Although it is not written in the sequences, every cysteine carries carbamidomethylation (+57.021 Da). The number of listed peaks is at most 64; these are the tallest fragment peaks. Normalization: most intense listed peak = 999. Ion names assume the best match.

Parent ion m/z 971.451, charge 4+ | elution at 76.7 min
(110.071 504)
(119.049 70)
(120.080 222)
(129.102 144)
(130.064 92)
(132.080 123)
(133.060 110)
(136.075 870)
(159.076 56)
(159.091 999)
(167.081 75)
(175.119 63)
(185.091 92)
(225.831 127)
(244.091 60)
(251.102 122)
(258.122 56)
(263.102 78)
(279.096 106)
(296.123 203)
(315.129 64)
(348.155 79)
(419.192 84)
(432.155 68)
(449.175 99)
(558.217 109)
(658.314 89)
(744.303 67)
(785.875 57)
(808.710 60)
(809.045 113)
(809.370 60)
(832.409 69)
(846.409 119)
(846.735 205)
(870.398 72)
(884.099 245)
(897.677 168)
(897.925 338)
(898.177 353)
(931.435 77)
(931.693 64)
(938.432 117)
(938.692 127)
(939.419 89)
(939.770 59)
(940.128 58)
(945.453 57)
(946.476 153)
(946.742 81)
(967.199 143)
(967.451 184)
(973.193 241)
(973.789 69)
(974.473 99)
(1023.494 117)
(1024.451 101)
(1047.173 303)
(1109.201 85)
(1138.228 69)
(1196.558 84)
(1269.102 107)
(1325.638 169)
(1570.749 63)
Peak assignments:
133.060: y1
296.123: y2
558.217: y4
744.303: y5
974.473: y16++
967.451: y24+++
315.129: b3
658.314: b6
870.398: b8
808.710: b21+++
1269.102: b22++
846.409: b22+++
1325.638: b23++
884.099: b23+++
945.453: b25+++
1023.494: b27+++
1047.173: b28+++
1109.201: b29+++
1196.558: b31+++
279.096: y2-NH3
159.076: a2
967.199: precursor-NH3++++
167.081: internal PS-H2O
185.091: internal PS
251.102: internal SY
258.122: internal AW
263.102: internal FD
348.155: internal PSY
419.192: internal PSYA
110.071: Imm-H
120.080: Imm-F
136.075: Imm-Y
159.091: Imm-W
809.045: b21+++ isotope
Candidates:
1. GEQTKNPDLHEDNVTEQTHHIIIPSYAAWFDYN: fairly high, 90%
Modifications: none; Chemical formula: C173H248N46O57; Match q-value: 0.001; Protein match: SWI/SNF complex subunit SMARCC2 (SMARCC2, Q8TAQ2); Residues: 404-436; Species: Homo sapiens; Measured neutral mass: 3881.775 Da; Cleavage: one end was not made by the enzyme

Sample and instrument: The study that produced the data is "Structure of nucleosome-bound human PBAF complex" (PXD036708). Sampled organism(s): Homo sapiens. Experimental condition: strain: Expi293F; material: purified recombinant PBAF complex bound to acetylated nucleosome; treatment: DSS cross-linking with ADP-BeF3. The digestion used trypsin. Tandem mass spectra were obtained on Q Exactive by means of HCD fragmentation.